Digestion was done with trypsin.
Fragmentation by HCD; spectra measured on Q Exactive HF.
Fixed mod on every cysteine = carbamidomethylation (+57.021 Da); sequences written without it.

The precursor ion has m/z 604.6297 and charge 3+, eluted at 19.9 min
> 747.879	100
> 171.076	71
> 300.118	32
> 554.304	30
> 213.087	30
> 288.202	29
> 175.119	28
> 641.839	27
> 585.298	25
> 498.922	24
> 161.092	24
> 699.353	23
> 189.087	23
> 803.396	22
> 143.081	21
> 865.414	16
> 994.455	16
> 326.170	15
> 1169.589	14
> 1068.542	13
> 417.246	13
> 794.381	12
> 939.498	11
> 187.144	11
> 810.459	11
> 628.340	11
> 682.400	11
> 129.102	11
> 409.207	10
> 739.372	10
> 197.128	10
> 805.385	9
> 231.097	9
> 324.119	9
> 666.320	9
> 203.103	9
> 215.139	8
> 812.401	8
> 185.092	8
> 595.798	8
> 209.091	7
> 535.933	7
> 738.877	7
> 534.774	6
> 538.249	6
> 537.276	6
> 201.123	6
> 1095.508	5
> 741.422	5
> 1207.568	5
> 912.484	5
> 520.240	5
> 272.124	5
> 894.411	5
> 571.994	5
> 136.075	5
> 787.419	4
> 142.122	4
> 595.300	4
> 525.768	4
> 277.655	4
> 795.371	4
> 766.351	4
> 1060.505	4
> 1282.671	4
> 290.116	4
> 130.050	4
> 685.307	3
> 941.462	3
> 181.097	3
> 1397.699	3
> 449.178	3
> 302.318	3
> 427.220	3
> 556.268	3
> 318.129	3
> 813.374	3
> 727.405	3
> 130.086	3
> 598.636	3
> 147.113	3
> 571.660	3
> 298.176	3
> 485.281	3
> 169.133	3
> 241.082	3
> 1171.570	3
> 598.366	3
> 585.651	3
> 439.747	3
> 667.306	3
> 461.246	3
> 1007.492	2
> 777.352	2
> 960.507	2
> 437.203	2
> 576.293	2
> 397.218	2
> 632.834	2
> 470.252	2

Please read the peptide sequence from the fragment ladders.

Precursor m/z 604.6297 at 3+ works out to 1810.867 Da neutral mass.

y series from the C-terminal end, starting value H2O + H+ (19.018):
y1 175.119: +156.101 = R
y2 288.202: +113.083 = L/I
y3 417.246: +129.044 = E
y4 554.304: +137.058 = H
y5 682.400: +128.096 = K
y6 810.459: +128.059 = Q
y7 939.498: +129.039 = E
y8 1068.542: +129.044 = E
y9 1169.589: +101.047 = T
y10 1282.671: +113.082 = L/I
y11 1397.699: +115.028 = D
Subtracting the last y ion from MH+: 414.18 = a gap, left open

The b-ion series, read from the N-terminus, with a start of 1.007 (one proton):
b2 189.087: +188.080 = a gap, perhaps G + M, or S + T
b3 318.129: +129.042 = E

The complement of y 1397.699 lies 97.05 from b 318.129: P

What the steps support is [188.080]EPDLTEEQKHELR; they leave the rest open. L stands for leucine or isoleucine, which have the same mass.

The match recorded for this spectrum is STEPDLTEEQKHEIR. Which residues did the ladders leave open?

188.080 Da is ST, whose residues add up to 188.080.
Total: 1810.870 Da calculated, 1810.867 Da from the precursor.

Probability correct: 99%
Assigned peaks:
161.092,a2
171.076,b2-H2O
175.119,y1
185.092,PD-CO internal
189.087,b2
203.103,TE-CO internal
213.087,PD internal
231.097,TE internal
277.655,y4^2+
288.202,y2
300.118,b3-H2O
318.129,b3
326.170,PDL internal
397.218,y6-NH3^2+
417.246,y3
427.220,PDLT internal
461.246,y7-H2O^2+
470.252,y7^2+
498.922,y12^3+
525.768,y8-H2O^2+
534.774,y8^2+
537.276,y4-NH3
554.304,y4
576.293,y9-H2O^2+
585.298,y9^2+
632.834,y10-H2O^2+
641.839,y10^2+
682.400,y5
685.307,PDLTEE internal
699.353,y11^2+
738.877,y12-H2O^2+
739.372,y12-NH3^2+
747.879,y12^2+
803.396,y13-H2O^2+
810.459,y6
812.401,y13^2+
939.498,y7
1068.542,y8
1169.589,y9
1282.671,y10
1397.699,y11
Probable co-eluting peptide: LTEAQENTFR [z=2] - b2 215.139, y5 666.320, y6 794.381, y7 865.414, y8 994.455, y9 1095.508